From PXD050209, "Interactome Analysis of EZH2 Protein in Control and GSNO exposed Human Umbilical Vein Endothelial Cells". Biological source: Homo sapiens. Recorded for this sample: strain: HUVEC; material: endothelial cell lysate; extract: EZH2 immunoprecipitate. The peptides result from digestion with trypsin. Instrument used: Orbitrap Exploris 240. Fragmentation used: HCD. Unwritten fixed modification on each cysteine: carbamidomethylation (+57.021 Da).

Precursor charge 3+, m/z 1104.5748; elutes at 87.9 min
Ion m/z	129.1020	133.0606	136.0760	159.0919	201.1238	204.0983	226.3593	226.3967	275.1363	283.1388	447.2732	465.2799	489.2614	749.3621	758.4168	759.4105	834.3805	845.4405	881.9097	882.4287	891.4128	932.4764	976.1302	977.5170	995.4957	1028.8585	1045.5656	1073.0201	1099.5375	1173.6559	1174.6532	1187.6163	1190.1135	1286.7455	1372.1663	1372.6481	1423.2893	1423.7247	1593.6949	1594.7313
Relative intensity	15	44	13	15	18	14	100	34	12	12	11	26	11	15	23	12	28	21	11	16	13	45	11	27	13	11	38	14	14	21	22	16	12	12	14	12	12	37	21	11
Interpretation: IITHPNFNGNTLDN(+0.98)DIMLIKLSSPATLNSR isolated at M+1 [55%]; or IITHPN(+0.98)FNGNTLDNDIMLIKLSSPATLNSR isolated at M+1 [30%]
Peak identities (top candidate):
447.2732 → b_4-H2O
465.2799 → b_4
758.4168 → y_7
834.3805 → b_15(2+)
845.4405 → y_8
881.9097 → b_16-H2O(2+)
882.4287 → b_16-NH3(2+)
932.4764 → y_9
1045.5656 → y_10
1173.6559 → y_11
1174.6532 → y_11 M+1
1187.6163 → y_22(2+)
1190.1135 → b_21(2+)
1286.7455 → y_12
1423.7247 → y_26(2+)